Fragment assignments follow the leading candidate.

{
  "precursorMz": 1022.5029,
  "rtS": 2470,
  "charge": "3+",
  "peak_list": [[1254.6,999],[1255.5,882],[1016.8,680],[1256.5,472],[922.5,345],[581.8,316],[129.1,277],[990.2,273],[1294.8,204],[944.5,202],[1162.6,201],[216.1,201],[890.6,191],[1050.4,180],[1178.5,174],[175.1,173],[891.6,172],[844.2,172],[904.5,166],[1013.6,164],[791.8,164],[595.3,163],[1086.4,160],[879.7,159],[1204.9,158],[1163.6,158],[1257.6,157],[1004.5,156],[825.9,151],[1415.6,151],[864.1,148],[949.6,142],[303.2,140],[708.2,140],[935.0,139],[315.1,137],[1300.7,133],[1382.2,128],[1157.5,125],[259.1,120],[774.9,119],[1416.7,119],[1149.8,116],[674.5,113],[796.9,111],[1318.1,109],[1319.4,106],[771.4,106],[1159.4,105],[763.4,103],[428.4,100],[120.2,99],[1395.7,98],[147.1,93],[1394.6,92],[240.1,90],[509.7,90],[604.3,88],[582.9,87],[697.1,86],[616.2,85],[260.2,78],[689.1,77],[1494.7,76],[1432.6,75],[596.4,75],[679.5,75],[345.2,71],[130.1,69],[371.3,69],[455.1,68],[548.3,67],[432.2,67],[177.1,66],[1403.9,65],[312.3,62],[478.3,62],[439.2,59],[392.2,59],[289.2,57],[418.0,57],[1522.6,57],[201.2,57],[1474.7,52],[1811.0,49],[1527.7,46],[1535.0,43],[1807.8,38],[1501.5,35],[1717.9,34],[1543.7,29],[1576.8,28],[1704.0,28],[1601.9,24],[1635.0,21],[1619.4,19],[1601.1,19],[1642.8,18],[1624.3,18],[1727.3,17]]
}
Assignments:
y1: 175.1
y2: 303.2
y3: 432.2
y4: 595.3
y7: 922.5
y8: 1050.4
y9: 1178.5
y11: 1394.6
y12: 1522.6
y13(2+): 825.9
y14(2+): 890.6
b2: 259.1
b10: 1157.5
b12: 1415.6
b13: 1543.7
b16(2+): 944.5
b23(2+): 1382.2
y7-H2O: 904.5
b13-H2O(2+): 763.4
y5 or b12(2+): 708.2
b15(2+) or y21(3+): 879.7
prec-H2O(3+): 1016.8
y4 13C: 596.4
b12 13C: 1416.7
Assignment: EEVAMQRAELEEKQSEQQTLLYEQR (prob. 99%)
Formula: C128H209N37O48S; Calculated mass: 3064.4771 Da; Error: +3.2 ppm; Share of listed intensity explained: 29%; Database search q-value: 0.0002; Residues whose order the peaks leave open: V3-L10, S15-E16, T19-L21

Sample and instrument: Digestion was done with trypsin. Instrument = Orbitrap Fusion; fragmentation = HCD. MS2 resolution: low (0.5 m/z tolerance).